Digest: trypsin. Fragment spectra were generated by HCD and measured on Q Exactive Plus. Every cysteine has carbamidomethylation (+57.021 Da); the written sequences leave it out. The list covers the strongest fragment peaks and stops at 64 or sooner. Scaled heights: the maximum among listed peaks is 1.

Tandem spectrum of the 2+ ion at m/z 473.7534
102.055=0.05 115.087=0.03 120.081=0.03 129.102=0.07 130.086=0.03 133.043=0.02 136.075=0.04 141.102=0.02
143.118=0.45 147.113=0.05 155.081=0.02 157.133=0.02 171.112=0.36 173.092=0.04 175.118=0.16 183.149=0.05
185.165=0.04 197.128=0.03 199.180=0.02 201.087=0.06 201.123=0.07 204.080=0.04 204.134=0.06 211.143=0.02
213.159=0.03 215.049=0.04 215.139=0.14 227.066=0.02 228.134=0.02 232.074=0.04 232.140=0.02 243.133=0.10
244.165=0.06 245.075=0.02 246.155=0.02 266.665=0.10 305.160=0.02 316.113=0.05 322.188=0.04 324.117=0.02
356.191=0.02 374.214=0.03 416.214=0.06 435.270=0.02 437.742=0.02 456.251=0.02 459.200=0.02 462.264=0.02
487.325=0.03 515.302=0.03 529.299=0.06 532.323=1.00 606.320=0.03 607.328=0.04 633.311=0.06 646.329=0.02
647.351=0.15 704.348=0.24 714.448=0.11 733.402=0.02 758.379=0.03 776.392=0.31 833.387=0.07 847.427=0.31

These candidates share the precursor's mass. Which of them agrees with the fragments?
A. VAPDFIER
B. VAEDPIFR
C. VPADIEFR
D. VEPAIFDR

Result: B, VAEDPIFR. Matched b and y ions by option: 4 for A, 9 for B, 4 for C and 2 for D.

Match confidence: 99%
Peak assignments: 175.12 [y1], 322.19 [y2], 435.27 [y3], 532.32 [y4], 266.67 [y4^2], 647.35 [y5], 776.39 [y6], 847.43 [y7], 171.11 [b2], 305.16 [y2-NH3], 758.38 [y6-H2O], 143.12 [a2], 173.09 [internal-AE-CO], 183.15 [internal-PI-CO], 201.09 [internal-AE], 211.14 [internal-PI], 227.07 [internal-ED-H2O], 245.08 [internal-ED], 316.11 [internal-AED], 102.06 [immonium E], 120.08 [immonium F]